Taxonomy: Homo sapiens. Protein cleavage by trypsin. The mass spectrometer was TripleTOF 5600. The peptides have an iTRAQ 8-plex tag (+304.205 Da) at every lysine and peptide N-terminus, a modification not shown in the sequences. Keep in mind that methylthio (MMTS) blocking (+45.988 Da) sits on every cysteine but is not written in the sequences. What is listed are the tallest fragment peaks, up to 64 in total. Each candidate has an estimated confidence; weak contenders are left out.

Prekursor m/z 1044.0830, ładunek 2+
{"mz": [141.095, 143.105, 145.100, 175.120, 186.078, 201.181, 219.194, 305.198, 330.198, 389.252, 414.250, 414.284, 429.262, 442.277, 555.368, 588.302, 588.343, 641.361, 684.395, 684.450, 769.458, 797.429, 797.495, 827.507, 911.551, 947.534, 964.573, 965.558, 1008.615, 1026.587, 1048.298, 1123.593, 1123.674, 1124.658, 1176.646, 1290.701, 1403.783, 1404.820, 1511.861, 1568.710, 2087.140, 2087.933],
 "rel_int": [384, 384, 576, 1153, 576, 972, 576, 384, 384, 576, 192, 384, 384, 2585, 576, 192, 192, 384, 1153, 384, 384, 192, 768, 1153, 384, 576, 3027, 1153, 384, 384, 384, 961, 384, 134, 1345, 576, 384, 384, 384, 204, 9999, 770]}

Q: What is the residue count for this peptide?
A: Length: 15 residues.

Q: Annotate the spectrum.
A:
  175.120 y1
  389.252 y3
  414.250 y7 2+
  414.284 a1
  442.277 b1
  555.368 b2
  684.395 b3
  797.495 b4
  827.507 y7
  911.551 b5
  947.534 y8-NH3
  964.573 y8
  1123.593 b7
  1176.646 y10
  1290.701 y11
  1403.783 y12

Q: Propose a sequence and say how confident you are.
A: HLEINPDHPIVETLR
ID confidence: 0.99

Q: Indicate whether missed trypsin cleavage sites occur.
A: Zero missed sites.

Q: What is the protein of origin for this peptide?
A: Heat shock protein HSP 90-beta (HSP90AB1, P08238), residues 625 to 639.

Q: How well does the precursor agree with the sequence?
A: Against the calculated m/z of 1044.0812, the error is +1.8 ppm.

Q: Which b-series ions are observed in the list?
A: b1, b2, b3, b4, b5 and b7.